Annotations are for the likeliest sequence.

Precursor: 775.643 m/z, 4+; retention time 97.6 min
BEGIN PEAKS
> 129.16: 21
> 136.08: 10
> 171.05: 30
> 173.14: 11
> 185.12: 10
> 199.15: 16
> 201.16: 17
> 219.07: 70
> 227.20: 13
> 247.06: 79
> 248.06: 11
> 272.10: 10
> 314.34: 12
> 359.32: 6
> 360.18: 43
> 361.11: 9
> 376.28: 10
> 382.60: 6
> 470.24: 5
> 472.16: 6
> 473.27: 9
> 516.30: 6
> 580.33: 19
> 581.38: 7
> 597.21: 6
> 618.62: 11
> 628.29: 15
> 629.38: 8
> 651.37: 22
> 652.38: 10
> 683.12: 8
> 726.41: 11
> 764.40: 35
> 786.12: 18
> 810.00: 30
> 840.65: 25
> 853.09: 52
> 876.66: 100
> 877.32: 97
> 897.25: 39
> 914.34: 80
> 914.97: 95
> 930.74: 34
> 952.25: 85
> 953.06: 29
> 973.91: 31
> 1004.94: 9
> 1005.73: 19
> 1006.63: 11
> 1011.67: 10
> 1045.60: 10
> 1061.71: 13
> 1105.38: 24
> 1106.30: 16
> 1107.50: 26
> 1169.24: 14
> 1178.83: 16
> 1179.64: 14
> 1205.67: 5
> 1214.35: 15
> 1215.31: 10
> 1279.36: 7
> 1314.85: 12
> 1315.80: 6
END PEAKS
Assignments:
  376.28 y3 +TQK
  580.33 y5 +GF
  651.37 y6 +A
  764.40 y7 +I
  382.60 y7++
  1107.50 y10 +DLD
  618.62 y11++ +K
  683.12 y12++ +E
  877.32 y15++ +QME
  1004.94 y17++ +KQ
  1061.71 y18++ +L
  1105.38 y19++ +S
  1178.83 y20++ +F
  786.12 y20+++
  1214.35 y21++ +A
  810.00 y21+++
  853.09 y22+++ +E
  914.34 y24+++ +LA
  952.25 y25+++ +L
  247.06 b2 +DM
  360.18 b3 +L
  473.27 b4 +L
  359.32 y3-NH3
  726.41 b7-H2O
  1045.60 b18-H2O++
  219.07 a2
  516.30 a5
  361.11 b3 iso1
  581.38 y5 iso1
  652.38 y6 iso1
Candidates, best first:
#1 DMLLAEAFSLKQQMEEKDLDIAGFTQK - 99%
Molecular formula: C136H219N33O45S2
Theoretical neutral mass: 3098.5304 Da
Share of listed intensity explained: 55%
Bond coverage: 17 of 26
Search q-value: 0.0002
Source protein: Unconventional myosin-XVIIIa (Myo18a, Q9JMH9)
Protein positions: 1485-1511
Measured neutral mass: 3098.543 Da
Stretches of unproven order: D1-M2, K11-Q12, Q13-E15, D18-D20, G23-F24, T25-K27

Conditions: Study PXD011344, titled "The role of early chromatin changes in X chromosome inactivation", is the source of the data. In terms of species, the sample is from Mus musculus. Recorded for this sample: strain: TX1072 female embryonic stem cell line or derived clone; material: embryonic stem cell nuclear extract; extract: anti-FLAG immunoprecipitation, on-bead digest. Digestion was done with trypsin. These are HCD spectra acquired on Orbitrap Fusion. Fragment m/z values are accurate only to about 0.5.